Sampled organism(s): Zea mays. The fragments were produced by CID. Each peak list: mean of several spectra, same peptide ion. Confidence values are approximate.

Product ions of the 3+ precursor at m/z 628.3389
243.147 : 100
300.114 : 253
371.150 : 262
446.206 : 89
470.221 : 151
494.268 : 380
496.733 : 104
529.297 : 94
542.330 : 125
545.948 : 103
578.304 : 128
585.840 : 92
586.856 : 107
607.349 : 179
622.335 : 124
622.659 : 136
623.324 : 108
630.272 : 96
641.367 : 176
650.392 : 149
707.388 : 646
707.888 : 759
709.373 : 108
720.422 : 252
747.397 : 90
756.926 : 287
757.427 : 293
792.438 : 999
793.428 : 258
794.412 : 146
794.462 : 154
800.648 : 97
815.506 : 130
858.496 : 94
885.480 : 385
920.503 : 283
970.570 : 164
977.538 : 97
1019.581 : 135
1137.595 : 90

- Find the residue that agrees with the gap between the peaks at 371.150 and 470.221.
  The gap amounts to 99.071; the matching residue is valine (V) at residue mass 99.068.

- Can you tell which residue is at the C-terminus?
  H (histidine).

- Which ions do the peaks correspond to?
  y4 = 494.27, y5 = 607.35, y6 = 720.42, y8 = 970.57, y9++ = 542.33, y10++ = 585.84, y12++ = 707.39, y13++ = 756.93, y14++ = 792.44, y16++ = 885.48, b3 = 300.11, b4 = 371.15, b5 = 470.22, y11-NH3++ = 641.37, p-H2O+++ = 622.34, p-NH3+++ = 622.66, y12++ 13C = 707.89, y13++ 13C = 757.43

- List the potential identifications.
  [Acetyl]-AGEAVDQSLLHLLPQIH (firm)

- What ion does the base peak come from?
  You are looking at y14++ at m/z 792.438, which corresponds to the last 14 residues (AVDQSLLHLLPQIH), charge 2+.

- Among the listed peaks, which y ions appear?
  y4, y5, y6, y8, y9, y10, y12, y13, y14 and y16.

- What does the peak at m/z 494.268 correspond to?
  m/z 494.268 = y4; the last 4 residues (PQIH), charge 1+.